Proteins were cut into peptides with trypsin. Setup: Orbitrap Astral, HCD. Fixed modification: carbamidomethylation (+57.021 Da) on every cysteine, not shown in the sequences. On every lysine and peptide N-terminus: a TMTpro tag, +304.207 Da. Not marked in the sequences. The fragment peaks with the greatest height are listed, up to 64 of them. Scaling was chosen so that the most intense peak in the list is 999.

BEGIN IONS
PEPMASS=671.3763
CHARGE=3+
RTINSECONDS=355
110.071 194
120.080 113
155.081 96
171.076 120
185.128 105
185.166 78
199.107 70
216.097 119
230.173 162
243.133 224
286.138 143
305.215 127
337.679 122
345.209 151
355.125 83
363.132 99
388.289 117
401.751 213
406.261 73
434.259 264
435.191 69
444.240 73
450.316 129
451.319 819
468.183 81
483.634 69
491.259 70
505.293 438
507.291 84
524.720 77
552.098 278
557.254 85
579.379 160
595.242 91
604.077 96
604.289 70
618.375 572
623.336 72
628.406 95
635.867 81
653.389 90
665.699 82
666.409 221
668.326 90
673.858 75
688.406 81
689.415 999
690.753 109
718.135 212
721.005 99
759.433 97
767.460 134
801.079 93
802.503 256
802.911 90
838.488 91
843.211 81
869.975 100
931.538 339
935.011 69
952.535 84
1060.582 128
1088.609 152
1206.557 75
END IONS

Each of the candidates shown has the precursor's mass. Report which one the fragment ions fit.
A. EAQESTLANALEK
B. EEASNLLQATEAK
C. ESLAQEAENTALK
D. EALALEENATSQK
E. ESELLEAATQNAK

EALALEENATSQK, listed as D. The b and y ion matches total 3 for A, 2 for B, 2 for C, 13 for D and 2 for E.

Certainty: 99%
Explained peaks:
b4: 689.42
y1: 451.32
b3: 618.38
b2: 505.29
b6: 931.54
b1: 434.26
b5: 802.50
int(LE): 243.13
y3: 666.41
y2: 579.38
y4: 767.46
b7: 1060.58
tag ion: 305.22
int(SQ): 216.10
int(AL): 185.13
y5: 838.49
y6: 952.54
parent-NH3 3+: 665.70
a1: 406.26